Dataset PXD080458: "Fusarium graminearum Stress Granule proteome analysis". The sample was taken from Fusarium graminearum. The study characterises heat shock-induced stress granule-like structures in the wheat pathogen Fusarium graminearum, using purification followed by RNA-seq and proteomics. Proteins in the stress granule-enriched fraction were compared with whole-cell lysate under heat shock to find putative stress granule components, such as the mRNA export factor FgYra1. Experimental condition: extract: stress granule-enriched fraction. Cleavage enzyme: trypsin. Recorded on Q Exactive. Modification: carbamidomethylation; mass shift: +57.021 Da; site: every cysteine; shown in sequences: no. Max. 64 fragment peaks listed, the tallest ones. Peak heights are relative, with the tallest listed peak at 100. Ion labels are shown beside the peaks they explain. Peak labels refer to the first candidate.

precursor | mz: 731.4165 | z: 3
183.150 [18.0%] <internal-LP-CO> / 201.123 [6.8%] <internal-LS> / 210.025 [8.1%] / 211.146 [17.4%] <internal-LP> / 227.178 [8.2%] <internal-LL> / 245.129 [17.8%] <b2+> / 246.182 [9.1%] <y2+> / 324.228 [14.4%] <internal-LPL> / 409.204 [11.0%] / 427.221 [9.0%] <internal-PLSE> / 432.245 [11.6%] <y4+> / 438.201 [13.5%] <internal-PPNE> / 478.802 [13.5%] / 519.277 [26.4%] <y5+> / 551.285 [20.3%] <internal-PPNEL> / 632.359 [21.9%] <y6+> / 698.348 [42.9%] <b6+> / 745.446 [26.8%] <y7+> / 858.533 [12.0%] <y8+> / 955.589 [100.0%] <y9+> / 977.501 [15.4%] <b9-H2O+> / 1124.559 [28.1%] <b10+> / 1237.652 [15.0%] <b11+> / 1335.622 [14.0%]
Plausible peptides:
1) FPPNELPLSELPLLISGEVK: 90%
Formula: C103H166N22O30
Source protein: Uncharacterized protein (FUG_LOCUS306173, A0A2H3GN09)
Location: 127-146
Precursor neutral mass: 2191.228 Da
Residues the ladder does not order: F1-P2, P3-L6, P7-E10, G17-E18, V19-K20